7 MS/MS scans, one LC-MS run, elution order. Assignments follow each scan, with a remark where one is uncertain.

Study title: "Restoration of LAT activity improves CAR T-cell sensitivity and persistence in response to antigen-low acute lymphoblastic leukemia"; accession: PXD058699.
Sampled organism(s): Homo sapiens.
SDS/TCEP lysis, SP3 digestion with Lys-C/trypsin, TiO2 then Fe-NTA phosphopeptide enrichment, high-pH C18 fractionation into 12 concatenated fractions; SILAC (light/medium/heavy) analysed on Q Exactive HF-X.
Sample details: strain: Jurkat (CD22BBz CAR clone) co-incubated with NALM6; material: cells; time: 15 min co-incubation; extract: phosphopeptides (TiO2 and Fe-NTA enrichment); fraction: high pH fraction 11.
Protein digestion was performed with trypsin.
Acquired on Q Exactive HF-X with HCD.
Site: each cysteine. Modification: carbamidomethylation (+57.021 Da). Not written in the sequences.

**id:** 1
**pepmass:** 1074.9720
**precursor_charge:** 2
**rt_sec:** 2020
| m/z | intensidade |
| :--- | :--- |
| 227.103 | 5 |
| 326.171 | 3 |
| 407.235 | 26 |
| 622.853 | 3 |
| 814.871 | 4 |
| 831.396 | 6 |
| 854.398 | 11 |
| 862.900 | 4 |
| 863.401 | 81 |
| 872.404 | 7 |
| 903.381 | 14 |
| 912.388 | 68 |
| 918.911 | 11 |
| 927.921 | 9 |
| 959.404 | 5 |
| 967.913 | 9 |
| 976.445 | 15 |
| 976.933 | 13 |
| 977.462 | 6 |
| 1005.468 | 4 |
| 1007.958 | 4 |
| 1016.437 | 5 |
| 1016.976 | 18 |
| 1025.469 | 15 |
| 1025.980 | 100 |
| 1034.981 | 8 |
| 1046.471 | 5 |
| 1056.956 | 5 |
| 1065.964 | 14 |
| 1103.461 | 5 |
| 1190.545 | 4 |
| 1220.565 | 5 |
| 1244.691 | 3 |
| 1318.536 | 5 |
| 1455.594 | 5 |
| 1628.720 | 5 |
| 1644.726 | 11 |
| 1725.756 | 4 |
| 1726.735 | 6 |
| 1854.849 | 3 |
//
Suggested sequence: VPEPPSSHSQGSGPSSGS[Phospho]PER[Label:13C(6)]
Reliability: moderate
Also possible: VPEPPSSHSQGSGPSS[Phospho]GSPER[Label:13C(6)] (very low); VPEPPSSHSQGSGPS[Phospho]SGSPER[Label:13C(6)] (very low)
Precursor neutral mass: 2147.929 Da
Peak identities (best match):
| m/z | ion |
|---|---|
| 227.103 | internal-PE |
| 326.171 | b3 |
| 407.235 | y3 |
| 814.871 | y17-H3PO4++ |
| 831.396 | b8 |
| 863.401 | y18-H3PO4++ |
| 903.381 | y18-H2O++ |
| 912.388 | y18++ |
| 927.921 | y19-H3PO4++ |
| 959.404 | y9 |
| 967.913 | y19-H2O++ |
| 976.445 | y20-H3PO4++ |
| 1005.468 | y11-H3PO4 |
| 1016.437 | y20-H2O++ |
| 1025.980 | prec-H3PO4++ |
| 1065.964 | prec-H2O++ |
| 1103.461 | y11 |
| 1190.545 | b12 |
| 1220.565 | y13-H3PO4 |
| 1318.536 | y13 |
| 1455.594 | y14 |
| 1628.720 | y17-H3PO4 |
| 1644.726 | b18-H3PO4 |
| 1726.735 | y17 |
| 1854.849 | y19-H3PO4 |

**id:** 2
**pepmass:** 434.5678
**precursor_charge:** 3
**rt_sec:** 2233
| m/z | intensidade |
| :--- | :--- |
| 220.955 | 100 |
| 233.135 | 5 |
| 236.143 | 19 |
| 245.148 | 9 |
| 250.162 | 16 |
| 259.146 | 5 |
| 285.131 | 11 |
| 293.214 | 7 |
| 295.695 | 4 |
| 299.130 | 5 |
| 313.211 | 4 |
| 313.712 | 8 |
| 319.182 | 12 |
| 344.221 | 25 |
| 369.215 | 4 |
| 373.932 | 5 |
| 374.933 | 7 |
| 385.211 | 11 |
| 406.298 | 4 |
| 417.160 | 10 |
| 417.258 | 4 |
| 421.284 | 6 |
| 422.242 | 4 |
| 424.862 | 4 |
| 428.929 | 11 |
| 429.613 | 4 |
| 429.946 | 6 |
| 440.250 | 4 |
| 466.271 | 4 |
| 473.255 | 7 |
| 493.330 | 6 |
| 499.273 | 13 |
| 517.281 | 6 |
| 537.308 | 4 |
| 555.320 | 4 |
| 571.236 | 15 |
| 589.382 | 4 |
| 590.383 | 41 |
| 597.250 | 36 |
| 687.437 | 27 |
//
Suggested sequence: SR[Label:13C(6)]S[Phospho]PTPPSIAAK[Label:2H(4)]
Reliability: very high
Modifications: a heavy SILAC label on R2, phosphorylation on S3 and a SILAC label on K12; Chemical formula: C46[13C]6H87[2H]4N16O20P; Precursor neutral mass: 1300.682 Da
Peak identities:
| m/z | ion |
|---|---|
| 233.135 | b2-NH3 |
| 250.162 | b2 |
| 259.146 | b5-H3PO4++ |
| 293.214 | y3 |
| 295.695 | y6++ |
| 299.130 | b5-H2O++ |
| 319.182 | b3-H3PO4 |
| 344.221 | y7++ |
| 369.215 | internal-PSIA |
| 406.298 | y4 |
| 417.160 | b3 |
| 440.250 | internal-PSIAA |
| 493.330 | y5 |
| 517.281 | b5-H3PO4 |
| 537.308 | internal-PPSIAA |
| 590.383 | y6 |
| 597.250 | b5-H2O |
| 687.437 | y7 |

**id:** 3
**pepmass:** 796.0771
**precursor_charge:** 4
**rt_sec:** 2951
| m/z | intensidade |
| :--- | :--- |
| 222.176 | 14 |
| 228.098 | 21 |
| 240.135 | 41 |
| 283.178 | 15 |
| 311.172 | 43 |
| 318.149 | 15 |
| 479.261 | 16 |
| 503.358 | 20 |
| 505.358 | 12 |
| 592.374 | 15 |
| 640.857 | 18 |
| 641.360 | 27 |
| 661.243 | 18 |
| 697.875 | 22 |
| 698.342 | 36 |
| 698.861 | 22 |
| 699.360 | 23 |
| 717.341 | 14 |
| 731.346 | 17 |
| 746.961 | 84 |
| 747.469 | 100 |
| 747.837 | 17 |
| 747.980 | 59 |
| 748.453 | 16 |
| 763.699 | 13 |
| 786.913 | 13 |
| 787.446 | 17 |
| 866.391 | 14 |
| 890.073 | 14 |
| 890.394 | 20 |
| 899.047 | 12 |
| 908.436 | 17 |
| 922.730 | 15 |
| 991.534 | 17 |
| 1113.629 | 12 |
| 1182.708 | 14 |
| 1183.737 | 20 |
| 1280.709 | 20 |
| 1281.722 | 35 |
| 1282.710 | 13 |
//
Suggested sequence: unidentified
Precursor neutral mass: 3180.279 Da

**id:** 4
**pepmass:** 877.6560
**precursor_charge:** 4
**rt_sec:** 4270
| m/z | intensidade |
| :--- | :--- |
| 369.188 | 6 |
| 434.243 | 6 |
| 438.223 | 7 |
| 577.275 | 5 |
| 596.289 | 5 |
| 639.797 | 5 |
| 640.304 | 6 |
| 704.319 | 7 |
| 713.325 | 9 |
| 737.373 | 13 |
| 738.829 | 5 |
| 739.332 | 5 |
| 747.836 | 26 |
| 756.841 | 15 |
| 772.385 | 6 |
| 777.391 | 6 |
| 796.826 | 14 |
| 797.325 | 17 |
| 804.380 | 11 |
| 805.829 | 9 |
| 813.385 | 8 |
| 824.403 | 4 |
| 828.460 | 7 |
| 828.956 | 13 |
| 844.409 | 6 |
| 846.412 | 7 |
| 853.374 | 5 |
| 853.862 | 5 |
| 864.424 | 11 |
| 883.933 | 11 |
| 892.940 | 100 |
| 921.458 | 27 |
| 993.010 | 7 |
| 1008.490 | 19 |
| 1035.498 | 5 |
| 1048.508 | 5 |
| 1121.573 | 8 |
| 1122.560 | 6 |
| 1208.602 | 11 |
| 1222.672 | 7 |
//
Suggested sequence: SFSS[Phospho]GLHHSLSSSESLPGSPTHSLSPSPTTPCR[Label:13C(6)]
Reliability: very low
Also possible: SFS[Phospho]SGLHHSLSSSESLPGSPTHSLSPSPTTPCR[Label:13C(6)] (very low); SFSSGLHHS[Phospho]LSSSESLPGSPTHSLSPSPTTPCR[Label:13C(6)] (very low); SFSSGLHHSLS[Phospho]SSESLPGSPTHSLSPSPTTPCR[Label:13C(6)] (very low)
Precursor neutral mass: 3506.595 Da
Peak identities (best match):
| m/z | ion |
|---|---|
| 369.188 | y6++ |
| 438.223 | y3 |
| 577.275 | internal-PGSPTH |
| 596.289 | y11-NH3++ |
| 713.325 | b14-H3PO4++ |
| 737.373 | y6 |
| 756.841 | b15-H3PO4++ |
| 772.385 | y14++ |
| 796.826 | b15-H2O++ |
| 797.325 | b15-H2O++ M+1 |
| 805.829 | b15++ |
| 813.385 | b16-H3PO4++ |
| 824.403 | y7 |
| 844.409 | y16++ |
| 853.374 | b16-H2O++ |
| 883.933 | y17-H2O++ |
| 892.940 | y17++ |
| 921.458 | y8 |
| 1008.490 | y9 |
| 1035.498 | b10-H3PO4 |
| 1048.508 | y20-H2O++ |
| 1121.573 | y10 |
| 1208.602 | y11 |

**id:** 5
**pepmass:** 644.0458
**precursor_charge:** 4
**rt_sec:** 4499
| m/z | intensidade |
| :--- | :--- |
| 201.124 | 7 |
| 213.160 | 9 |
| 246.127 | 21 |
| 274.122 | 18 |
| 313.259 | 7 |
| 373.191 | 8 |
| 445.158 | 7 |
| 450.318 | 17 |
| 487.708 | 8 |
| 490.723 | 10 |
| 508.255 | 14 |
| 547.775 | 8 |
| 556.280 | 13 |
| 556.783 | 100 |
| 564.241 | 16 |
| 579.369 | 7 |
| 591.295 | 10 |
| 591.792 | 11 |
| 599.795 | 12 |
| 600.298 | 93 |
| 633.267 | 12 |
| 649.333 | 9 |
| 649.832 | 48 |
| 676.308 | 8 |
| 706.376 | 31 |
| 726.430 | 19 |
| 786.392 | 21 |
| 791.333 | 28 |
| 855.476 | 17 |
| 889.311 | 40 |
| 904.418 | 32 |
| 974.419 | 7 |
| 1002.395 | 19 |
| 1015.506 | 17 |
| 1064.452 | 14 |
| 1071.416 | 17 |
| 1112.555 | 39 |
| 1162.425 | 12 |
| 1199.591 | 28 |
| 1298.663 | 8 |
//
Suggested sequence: SAS[Phospho]PHDVDLCLVSPCEFEHR[Label:13C(6)]K[Label:2H(4)]
Reliability: moderate
Also possible: S[Phospho]ASPHDVDLCLVSPCEFEHR[Label:13C(6)]K[Label:2H(4)] (very low)
Precursor neutral mass: 2572.154 Da
Peak identities (best match):
| m/z | ion |
|---|---|
| 213.160 | internal-LV |
| 246.127 | internal-LC-CO |
| 274.122 | internal-LC |
| 313.259 | y2 |
| 373.191 | internal-CLV |
| 445.158 | b8++ |
| 450.318 | y3 |
| 508.255 | y7++ |
| 547.775 | y8-H2O++ |
| 556.783 | y8++ |
| 564.241 | internal-PHDVD |
| 591.295 | y9-H2O++ |
| 591.792 | y9-NH3++ |
| 600.298 | y9++ |
| 649.832 | y10++ |
| 676.308 | b7-H3PO4 |
| 706.376 | y11++ |
| 726.430 | y5 |
| 786.392 | y12++ |
| 791.333 | b8-H3PO4 |
| 855.476 | y6 |
| 889.311 | b8 |
| 904.418 | b9-H3PO4 |
| 1002.395 | b9 |
| 1015.506 | y7 |
| 1064.452 | b10-H3PO4 |
| 1112.555 | y8 |
| 1162.425 | b10 |
| 1199.591 | y9 |
| 1298.663 | y10 |

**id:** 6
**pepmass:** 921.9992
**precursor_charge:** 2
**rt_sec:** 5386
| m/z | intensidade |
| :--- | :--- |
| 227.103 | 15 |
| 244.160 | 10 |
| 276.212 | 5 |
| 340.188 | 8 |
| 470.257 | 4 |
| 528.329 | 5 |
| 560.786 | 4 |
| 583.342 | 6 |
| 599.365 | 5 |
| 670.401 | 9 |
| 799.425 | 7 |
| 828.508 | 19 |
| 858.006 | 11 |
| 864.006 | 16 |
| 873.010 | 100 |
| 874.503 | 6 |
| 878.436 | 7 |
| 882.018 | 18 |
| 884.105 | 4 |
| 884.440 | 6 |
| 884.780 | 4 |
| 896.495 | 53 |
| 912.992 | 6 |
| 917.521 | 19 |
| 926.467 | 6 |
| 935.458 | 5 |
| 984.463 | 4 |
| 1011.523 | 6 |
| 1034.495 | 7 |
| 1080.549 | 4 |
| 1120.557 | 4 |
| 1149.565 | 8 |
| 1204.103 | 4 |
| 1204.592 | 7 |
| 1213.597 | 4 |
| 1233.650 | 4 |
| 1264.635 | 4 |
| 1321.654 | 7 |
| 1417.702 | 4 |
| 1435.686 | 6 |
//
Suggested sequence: no peptide assigned
Precursor neutral mass: 1841.984 Da

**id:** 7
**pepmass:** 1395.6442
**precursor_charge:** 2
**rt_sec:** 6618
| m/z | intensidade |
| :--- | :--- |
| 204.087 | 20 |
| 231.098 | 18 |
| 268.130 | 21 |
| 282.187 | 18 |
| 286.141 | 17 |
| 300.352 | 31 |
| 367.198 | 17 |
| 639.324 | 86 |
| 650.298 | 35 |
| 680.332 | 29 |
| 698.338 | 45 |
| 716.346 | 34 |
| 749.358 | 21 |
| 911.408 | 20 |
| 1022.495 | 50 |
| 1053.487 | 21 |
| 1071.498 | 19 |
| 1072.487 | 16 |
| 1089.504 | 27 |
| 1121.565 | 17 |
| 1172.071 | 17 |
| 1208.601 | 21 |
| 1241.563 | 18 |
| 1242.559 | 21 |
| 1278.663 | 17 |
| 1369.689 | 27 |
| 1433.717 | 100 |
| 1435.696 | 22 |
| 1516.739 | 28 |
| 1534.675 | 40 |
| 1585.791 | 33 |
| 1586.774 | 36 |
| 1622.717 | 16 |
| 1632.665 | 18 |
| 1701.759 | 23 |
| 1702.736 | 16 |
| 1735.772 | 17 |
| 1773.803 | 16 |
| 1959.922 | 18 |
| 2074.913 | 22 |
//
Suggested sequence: TETPSTVSTNAST[Phospho]PQSVSSVVHYLAM[Oxidation]
Reliability: high
Modifications: phosphorylation on T13 and oxidation on M26; Chemical formula: C114H185N30O47PS; Precursor neutral mass: 2789.274 Da; Termini: one end was not made by the enzyme
Peak identities:
| m/z | ion |
|---|---|
| 231.098 | b2 |
| 268.130 | internal-TPS-H2O |
| 286.141 | internal-TPS |
| 650.298 | y5 |
| 698.338 | b7-H2O |
| 716.346 | b7 |
| 749.358 | y6 |
| 1022.495 | y9 |
| 1071.498 | b11-H2O |
| 1072.487 | b11-NH3 |
| 1089.504 | b11 |
| 1121.565 | y10 |
| 1172.071 | b23-H3PO4++ |
| 1208.601 | y11 |
| 1433.717 | y13 |
| 1516.739 | y14-H3PO4 |
| 1701.759 | y15 |
| 2074.913 | y19 |